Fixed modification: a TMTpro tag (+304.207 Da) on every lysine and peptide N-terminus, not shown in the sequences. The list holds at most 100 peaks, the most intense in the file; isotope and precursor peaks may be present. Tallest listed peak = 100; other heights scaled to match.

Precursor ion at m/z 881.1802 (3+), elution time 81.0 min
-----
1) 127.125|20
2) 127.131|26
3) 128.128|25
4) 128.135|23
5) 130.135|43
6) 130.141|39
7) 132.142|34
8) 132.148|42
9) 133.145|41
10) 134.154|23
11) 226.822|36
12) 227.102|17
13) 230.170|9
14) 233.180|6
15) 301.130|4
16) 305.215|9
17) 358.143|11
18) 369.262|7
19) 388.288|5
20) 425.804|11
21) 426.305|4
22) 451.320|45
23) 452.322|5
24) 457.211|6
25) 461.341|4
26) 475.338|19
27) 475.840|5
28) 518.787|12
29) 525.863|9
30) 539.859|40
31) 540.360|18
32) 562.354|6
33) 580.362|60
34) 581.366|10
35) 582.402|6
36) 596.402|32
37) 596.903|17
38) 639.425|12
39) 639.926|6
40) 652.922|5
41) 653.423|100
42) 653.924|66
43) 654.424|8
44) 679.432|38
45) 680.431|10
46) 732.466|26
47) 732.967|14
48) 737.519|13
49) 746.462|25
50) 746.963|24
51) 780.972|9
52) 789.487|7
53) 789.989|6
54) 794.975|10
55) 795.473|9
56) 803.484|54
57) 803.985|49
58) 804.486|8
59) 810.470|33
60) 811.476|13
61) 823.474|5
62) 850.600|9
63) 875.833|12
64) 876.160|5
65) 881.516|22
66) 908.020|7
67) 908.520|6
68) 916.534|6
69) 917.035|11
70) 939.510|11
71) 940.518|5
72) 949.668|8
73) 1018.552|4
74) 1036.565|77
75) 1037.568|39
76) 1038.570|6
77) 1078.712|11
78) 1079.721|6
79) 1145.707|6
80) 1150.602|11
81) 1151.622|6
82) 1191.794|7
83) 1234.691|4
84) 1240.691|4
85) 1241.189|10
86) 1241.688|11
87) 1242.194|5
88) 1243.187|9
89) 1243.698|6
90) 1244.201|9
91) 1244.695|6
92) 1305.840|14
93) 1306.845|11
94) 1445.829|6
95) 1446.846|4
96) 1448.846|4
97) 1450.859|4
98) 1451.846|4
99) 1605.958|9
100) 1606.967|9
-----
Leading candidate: KIVELNWNPEMVEK
How sure: confident, 99%
Modified residues: only the fixed ones | Mass error: +2.2 ppm | Bonds covered: 13 of 13 | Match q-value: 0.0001 | Source protein: Glutamine--fructose-6-phosphate aminotransferase [isomerizing] (glmS, Q6MHW0) | Position in protein: 232-245 | Species: Bdellovibrio bacteriovorus | Observed mass: 2640.519 Da
Ion assignments: b6++ (653.42), y6+ (1036.57), b6++ isotope (653.92), y2+ (580.36), b8++ (803.48), b8++ isotope (803.99), y1+ (451.32), tag reporter (130.14), tag reporter (132.15), tag reporter (133.15), b4++ (539.86), tag reporter (130.14), y6+ isotope (1037.57), y3+ (679.43), tag reporter (132.14), y4+ (810.47), b5++ (596.40), tag reporter (127.13), tag reporter (128.13), b7++ (746.46), b7++ isotope (746.96), tag reporter (128.14), tag reporter (134.15), tag reporter (127.13), b3++ (475.34), b4++ isotope (540.36), b5++ isotope (596.90), internal PE (227.10), b6+ (1305.84), b1+ (737.52), y4+ isotope (811.48), y6++ (518.79), b10++ isotope (917.04), b2++ (425.80), b6+ isotope (1306.85), b4+ (1078.71), y5+ (939.51), y7+ (1150.60), internal PEM (358.14), y3+ isotope (680.43), b8-NH3++ (794.98), y2+ isotope (581.37), b8+ (1605.96), whole tag (305.22), b8-NH3++ isotope (795.47), b8+ isotope (1606.97), b2+ (850.60), b8++ 2nd isotope (804.49), b6++ 2nd isotope (654.42), b3+ (949.67), b10-NH3++ (908.02), b5+ (1191.79), b1++ (369.26), b10-NH3++ isotope (908.52), b10++ (916.53), b4+ isotope (1079.72), y2-H2O+ (562.35), y6+ 2nd isotope (1038.57), internal PEMV (457.21), b3++ isotope (475.84), y1+ isotope (452.32), y5+ isotope (940.52), y6-H2O+ (1018.55), internal NW (301.13), b2++ isotope (426.31)

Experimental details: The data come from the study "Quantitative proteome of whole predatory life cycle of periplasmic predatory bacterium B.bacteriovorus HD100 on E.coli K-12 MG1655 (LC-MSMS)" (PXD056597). The biological material was derived from Bdellovibrio bacteriovorus HD100. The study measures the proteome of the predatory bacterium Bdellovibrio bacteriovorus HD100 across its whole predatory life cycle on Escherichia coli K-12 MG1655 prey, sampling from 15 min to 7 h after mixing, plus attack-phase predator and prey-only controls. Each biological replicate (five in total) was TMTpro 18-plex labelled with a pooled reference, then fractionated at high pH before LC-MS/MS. Sample details: strain: HD100 and K-12 MG1655; material: cell pellet; genotype: wild type; medium: Ca/HEPES buffer. Peptides were produced with trypsin as the protease. Instrument: Orbitrap Fusion Lumos.